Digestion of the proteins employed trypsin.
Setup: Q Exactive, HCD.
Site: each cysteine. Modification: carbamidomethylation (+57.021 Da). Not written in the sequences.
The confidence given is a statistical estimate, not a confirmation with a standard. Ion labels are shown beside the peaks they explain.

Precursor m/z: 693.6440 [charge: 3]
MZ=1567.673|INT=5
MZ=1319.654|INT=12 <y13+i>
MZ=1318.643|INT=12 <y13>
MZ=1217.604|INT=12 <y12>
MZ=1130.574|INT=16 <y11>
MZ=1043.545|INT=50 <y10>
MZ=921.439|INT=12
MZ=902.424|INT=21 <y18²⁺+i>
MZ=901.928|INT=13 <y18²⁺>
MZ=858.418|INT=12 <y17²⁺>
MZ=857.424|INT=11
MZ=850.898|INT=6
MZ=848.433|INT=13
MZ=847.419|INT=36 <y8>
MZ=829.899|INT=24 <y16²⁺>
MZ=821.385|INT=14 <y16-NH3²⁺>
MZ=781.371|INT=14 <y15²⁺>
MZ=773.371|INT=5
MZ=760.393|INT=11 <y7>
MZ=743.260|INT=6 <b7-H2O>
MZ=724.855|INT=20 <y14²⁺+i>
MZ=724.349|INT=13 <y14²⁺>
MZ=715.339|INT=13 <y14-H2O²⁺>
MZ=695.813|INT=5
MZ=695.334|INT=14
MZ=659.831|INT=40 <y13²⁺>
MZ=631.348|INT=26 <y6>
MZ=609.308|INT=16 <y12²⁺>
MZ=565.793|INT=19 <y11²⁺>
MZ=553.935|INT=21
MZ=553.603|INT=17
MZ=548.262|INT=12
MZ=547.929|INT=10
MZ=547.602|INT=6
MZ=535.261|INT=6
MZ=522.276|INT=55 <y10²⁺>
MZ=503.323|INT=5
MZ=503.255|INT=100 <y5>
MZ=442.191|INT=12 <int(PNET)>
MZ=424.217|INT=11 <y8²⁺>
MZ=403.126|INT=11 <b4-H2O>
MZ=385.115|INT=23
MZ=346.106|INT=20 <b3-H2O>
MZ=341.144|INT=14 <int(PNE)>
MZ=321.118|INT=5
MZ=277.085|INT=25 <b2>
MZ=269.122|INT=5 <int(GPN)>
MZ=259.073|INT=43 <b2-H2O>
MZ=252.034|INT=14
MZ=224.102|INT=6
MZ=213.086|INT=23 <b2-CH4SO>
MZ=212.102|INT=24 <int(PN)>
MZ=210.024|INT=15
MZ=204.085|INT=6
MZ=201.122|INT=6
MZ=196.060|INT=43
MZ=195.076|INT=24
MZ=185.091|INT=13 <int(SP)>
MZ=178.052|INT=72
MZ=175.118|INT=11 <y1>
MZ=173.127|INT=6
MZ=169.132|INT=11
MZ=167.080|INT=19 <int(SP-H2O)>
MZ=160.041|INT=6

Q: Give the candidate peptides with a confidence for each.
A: EM(+15.99)SGPNETSSPVSEKPSGSR
P(correct): 0.99

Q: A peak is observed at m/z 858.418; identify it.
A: That peak, m/z 858.418, is y17²⁺: the last 17 residues (GPNETSSPVSEKPSGSR), charge 2+.